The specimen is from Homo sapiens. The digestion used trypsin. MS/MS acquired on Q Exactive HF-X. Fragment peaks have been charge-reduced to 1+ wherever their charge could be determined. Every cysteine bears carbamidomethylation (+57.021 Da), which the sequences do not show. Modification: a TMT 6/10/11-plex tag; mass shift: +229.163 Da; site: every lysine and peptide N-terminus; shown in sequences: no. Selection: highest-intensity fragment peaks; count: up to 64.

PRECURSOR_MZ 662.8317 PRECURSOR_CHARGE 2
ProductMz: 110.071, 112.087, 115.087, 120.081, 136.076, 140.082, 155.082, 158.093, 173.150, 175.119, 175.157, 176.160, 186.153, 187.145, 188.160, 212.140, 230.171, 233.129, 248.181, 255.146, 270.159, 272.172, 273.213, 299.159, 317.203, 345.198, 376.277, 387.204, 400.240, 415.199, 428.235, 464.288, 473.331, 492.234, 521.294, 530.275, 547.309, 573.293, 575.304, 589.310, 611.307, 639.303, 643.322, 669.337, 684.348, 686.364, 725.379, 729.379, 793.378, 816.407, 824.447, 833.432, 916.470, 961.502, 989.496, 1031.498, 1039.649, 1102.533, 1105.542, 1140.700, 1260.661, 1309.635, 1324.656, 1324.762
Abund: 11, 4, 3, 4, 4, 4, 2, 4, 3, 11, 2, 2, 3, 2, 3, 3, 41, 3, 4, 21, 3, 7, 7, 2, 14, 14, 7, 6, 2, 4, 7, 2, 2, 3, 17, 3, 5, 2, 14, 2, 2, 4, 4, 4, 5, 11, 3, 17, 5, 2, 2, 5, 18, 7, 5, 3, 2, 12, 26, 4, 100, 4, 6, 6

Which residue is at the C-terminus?
The residue is arginine (R).

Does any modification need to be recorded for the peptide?
Yes, it is modified: oxidation on M2.

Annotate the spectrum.
cleaved tag 230.171, y2-17 255.146, y8-64 916.470, b5-64 729.379, b1 345.198, a1 317.203, b3-64 575.304, y6 686.364, y1 175.119, y2 272.172, b2-64 428.235, precursor 1324.656, y7 833.432, b7-64 989.496, b5 793.378, imm. Y 136.076, y1-17 158.093, y6-17 669.337, imm. F 120.081, imm. R-17 112.087, PGPY internal 415.199, b3 639.303, b2 492.234, y5 589.310, y7-17 816.407, a3 611.307

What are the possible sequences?
DM[Oxidation]FPGPYPR - 0.99

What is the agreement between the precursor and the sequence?
theoretical_mz=662.8315; error=+0.3 ppm.

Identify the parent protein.
NADH dehydrogenase [ubiquinone] 1 beta subcomplex subunit 8, mitochondrial (NDUFB8, O95169), residues 35 to 43.